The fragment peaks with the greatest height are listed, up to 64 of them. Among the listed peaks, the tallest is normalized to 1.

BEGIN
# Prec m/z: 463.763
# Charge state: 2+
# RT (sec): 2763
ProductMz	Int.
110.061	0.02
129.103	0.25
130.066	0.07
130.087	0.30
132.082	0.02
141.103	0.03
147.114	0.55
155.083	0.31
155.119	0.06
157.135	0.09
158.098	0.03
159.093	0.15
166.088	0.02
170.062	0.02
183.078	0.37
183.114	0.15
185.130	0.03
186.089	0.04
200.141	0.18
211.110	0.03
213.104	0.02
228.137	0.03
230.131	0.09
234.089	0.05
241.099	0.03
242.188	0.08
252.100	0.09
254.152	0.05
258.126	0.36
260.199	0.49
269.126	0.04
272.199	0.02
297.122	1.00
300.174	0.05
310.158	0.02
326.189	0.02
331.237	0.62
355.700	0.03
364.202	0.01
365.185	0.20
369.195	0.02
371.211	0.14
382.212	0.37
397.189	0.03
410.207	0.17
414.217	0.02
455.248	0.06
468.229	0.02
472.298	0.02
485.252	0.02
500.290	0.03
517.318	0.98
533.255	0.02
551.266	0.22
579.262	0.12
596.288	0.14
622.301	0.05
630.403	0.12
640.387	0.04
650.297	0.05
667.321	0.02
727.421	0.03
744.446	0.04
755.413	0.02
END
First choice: (pyro)-QANIWALK, very strong
Modified residues: cyclisation to pyroglutamate on the N-terminus
Matched intensity: 84%
Backbone bonds with an ion: 6 of 7
Protein match: S-methyl-5'-thioadenosine phosphorylase (MTAP, Q13126)
Order taken from the database: Q1-A2
Fragment assignments:
* 129.103 = y1-H2O+
* 130.087 = y1-NH3+
* 147.114 = y1+
* 155.083 = a2+
* 157.135 = internal-AL-CO
* 159.093 = imm. W
* 183.078 = b2+
* 185.130 = internal-AL
* 186.089 = internal-AN
* 200.141 = internal-NI-CO
* 228.137 = internal-NI
* 230.131 = internal-WA-CO
* 242.188 = y2-H2O+
* 258.126 = internal-WA
* 260.199 = y2+
* 269.126 = a3+
* 297.122 = b3+
* 300.174 = internal-IW
* 331.237 = y3+
* 371.211 = internal-IWA
* 382.212 = a4+
* 410.207 = b4+
* 414.217 = internal-NIW
* 455.248 = precursor-NH3++
* 485.252 = internal-ANIW
* 500.290 = y4-NH3+
* 517.318 = y4+
* 579.262 = b5-NH3+
* 596.288 = b5+
* 630.403 = y5+
* 650.297 = b6-NH3+
* 667.321 = b6+
* 727.421 = y6-NH3+
* 744.446 = y6+

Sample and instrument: The sample was obtained from Homo sapiens. The technique used to fragment the peptides was HCD.